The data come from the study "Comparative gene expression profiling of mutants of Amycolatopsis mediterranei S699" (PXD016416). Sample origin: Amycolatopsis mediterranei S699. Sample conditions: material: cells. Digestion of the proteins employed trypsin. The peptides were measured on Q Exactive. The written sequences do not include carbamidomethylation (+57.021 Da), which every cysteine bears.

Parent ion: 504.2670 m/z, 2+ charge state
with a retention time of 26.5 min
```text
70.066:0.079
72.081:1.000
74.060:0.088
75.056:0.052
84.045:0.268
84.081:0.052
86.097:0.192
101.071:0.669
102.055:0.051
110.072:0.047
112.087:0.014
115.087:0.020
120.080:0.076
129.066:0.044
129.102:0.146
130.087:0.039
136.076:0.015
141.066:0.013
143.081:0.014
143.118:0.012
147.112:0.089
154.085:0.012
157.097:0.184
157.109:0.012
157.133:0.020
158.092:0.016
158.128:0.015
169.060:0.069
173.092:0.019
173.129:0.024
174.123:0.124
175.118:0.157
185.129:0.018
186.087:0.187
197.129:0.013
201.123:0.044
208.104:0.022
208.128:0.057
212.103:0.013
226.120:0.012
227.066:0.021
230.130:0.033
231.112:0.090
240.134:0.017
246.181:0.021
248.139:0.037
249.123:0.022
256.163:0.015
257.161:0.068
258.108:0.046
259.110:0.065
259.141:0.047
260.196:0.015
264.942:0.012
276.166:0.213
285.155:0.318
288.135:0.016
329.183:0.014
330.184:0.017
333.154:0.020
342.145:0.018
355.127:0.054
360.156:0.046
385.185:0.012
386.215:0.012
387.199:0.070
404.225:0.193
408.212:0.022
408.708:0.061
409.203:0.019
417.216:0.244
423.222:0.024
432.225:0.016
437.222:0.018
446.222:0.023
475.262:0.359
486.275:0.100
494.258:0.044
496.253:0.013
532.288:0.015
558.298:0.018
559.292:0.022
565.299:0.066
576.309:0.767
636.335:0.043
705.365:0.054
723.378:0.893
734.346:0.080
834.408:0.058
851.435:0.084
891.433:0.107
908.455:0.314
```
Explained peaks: 72.081 = V immonium; 74.060 = T immonium; 84.045 = Q-NH3 immonium; 101.071 = Q immonium; 112.087 = R-NH3 immonium; 120.080 = F immonium; 129.102 = a2; 157.097 = b2; 157.109 = y1-H2O; 158.092 = y1-NH3; 173.092 = internal TA; 175.118 = y1; 186.087 = internal GQ; 231.112 = internal FT-H2O; 249.123 = internal FT; 257.161 = a3; 259.141 = y2-NH3; 276.166 = y2; 285.155 = b3; 333.154 = internal GQF; 386.215 = y3-H2O; 387.199 = y3-NH3; 404.225 = y3; 417.216 = y7-H2O²⁺; 432.225 = b4; 446.222 = y8-NH3²⁺; 475.262 = y4; 558.298 = y5-H2O; 576.309 = y5; 705.365 = y6-H2O; 723.378 = y6; 834.408 = y7-NH3; 851.435 = y7; 891.433 = y8-NH3; 908.455 = y8
Leading candidate: VGQFTAQTR
Confidence in the match: confident, 99%
Mods: none | Formula: C43H70N14O14 | Calculated monoisotopic mass: 1006.5196 Da | Intensity explained: 76% | Backbone bonds with an ion: 8 of 8 | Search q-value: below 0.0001 | Protein's organism: Amycolatopsis mediterranei | Neutral mass: 1006.519 Da